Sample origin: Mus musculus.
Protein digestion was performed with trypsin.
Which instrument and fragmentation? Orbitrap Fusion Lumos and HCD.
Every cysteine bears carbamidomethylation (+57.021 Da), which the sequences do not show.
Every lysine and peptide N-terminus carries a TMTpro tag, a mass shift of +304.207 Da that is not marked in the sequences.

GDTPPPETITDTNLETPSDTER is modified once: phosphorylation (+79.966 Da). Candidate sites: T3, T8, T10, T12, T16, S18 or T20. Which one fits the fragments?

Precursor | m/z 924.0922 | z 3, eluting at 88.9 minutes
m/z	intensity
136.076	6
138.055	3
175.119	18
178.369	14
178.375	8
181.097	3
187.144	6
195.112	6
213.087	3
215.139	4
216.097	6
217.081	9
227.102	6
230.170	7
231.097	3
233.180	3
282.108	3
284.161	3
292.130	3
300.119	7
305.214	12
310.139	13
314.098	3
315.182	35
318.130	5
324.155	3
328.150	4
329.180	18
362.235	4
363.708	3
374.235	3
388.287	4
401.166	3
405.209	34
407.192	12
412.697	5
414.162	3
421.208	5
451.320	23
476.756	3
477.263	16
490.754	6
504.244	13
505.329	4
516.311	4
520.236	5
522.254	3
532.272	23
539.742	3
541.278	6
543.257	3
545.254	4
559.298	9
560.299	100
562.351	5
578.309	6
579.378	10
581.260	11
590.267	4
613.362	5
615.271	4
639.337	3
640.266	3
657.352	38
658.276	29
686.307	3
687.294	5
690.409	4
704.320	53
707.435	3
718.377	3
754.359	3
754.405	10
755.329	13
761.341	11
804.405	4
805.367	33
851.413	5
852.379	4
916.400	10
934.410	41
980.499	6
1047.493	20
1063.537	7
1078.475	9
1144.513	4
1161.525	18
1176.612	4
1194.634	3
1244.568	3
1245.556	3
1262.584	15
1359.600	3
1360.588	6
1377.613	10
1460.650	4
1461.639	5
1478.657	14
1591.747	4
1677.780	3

The evidence from b3 at 658.276, b4 at 755.329 and b7 at 1078.475 fits T3 and not T8. Supporting ion data: b3 at 658.276, b4 at 755.329 and y13 at 1478.657. Fit: T3, not T10. Modification at T3 explains b3 at 658.276, y11 at 1262.584 and y13 at 1478.657; modification at T12 does not. T3 carries the modification: GDT[+79.9663]PPPETITDTNLETPSDTER.

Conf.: 99%
Peaks accounted for:
mz,ion
175.119,y1
405.209,y3
520.236,y4
704.320,y6
805.367,y7
934.410,y8
1047.493,y9
1262.584,y11
1377.613,y12
1478.657,y13
1591.747,y14
362.235,b1
477.263,b2
658.276,b3
755.329,b4
852.379,b5
1078.475,b7
686.307,y6-H2O
687.294,y6-NH3
916.400,y8-H2O
1144.513,y10-NH3
1244.568,y11-H2O
1245.556,y11-NH3
1359.600,y12-H2O
1360.588,y12-NH3
1460.650,y13-H2O
1461.639,y13-NH3
560.299,b3-H3PO4
640.266,b3-H2O
657.352,b4-H3PO4
754.405,b5-H3PO4
980.499,b7-H3PO4
1194.634,b9-H3PO4
187.144,TI-CO internal
195.112,PP internal
213.087,ET-H2O internal
215.139,TI internal
216.097,TN internal
217.081,TD internal
227.102,PE internal
231.097,ET internal
282.108,PSD-H2O internal
300.119,PSD internal
310.139,PET-H2O internal
318.130,TDT internal
324.155,PPE internal
328.150,PET internal
329.180,TNL internal
401.166,TPSD internal
421.208,PPPE internal
522.254,PPPET internal
639.337,PPETIT internal
305.214,cleaved tag